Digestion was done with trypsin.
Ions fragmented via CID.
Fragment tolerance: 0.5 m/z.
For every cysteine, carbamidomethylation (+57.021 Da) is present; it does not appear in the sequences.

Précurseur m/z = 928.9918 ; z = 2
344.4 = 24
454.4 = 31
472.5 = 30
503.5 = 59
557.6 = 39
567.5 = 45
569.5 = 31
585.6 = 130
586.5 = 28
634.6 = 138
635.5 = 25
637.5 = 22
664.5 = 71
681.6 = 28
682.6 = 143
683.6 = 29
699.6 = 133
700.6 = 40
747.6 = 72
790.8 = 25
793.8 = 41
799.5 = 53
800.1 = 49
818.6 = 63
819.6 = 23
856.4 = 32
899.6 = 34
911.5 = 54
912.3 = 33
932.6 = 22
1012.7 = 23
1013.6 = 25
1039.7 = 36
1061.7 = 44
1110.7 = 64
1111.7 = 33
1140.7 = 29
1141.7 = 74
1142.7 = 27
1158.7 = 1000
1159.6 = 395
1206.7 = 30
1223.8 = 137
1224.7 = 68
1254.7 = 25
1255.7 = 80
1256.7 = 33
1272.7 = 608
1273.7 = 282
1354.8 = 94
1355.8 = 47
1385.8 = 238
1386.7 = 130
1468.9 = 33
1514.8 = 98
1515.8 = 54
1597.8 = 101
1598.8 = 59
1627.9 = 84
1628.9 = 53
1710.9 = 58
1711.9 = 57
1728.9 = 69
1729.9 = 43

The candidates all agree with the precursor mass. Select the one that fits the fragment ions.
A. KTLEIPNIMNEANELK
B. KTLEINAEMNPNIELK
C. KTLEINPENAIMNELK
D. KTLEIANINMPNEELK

Which one? C, KTLEINPENAIMNELK. Ion matches (b and y): 16 for A, 16 for B, 24 for C and 12 for D.

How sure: confident
Ion assignments: 454.4 b(4)-H2O; 472.5 b(4); 503.5 y(4); 557.6 a(5); 567.5 b(5)-H2O; 585.6 b(5); 586.5 b(5) isotope; 634.6 y(5); 635.5 y(5) isotope; 681.6 b(6)-H2O; 682.6 b(6)-NH3; 683.6 b(6)-NH3 isotope; 699.6 b(6); 700.6 b(6) isotope; 747.6 y(6); 818.6 y(7); 819.6 y(7) isotope; 932.6 y(8); 1039.7 b(9); 1061.7 y(9); 1110.7 b(10); 1111.7 b(10) isotope; 1140.7 y(10)-H2O; 1141.7 y(10)-NH3; 1142.7 y(10)-NH3 isotope; 1158.7 y(10); 1159.6 y(10) isotope; 1206.7 b(11)-NH3; 1223.8 b(11); 1224.7 b(11) isotope; 1254.7 y(11)-H2O; 1255.7 y(11)-NH3; 1256.7 y(11)-NH3 isotope; 1272.7 y(11); 1273.7 y(11) isotope; 1354.8 b(12); 1355.8 b(12) isotope; 1385.8 y(12); 1386.7 y(12) isotope; 1468.9 b(13); 1514.8 y(13); 1515.8 y(13) isotope; 1597.8 b(14); 1598.8 b(14) isotope; 1627.9 y(14); 1628.9 y(14) isotope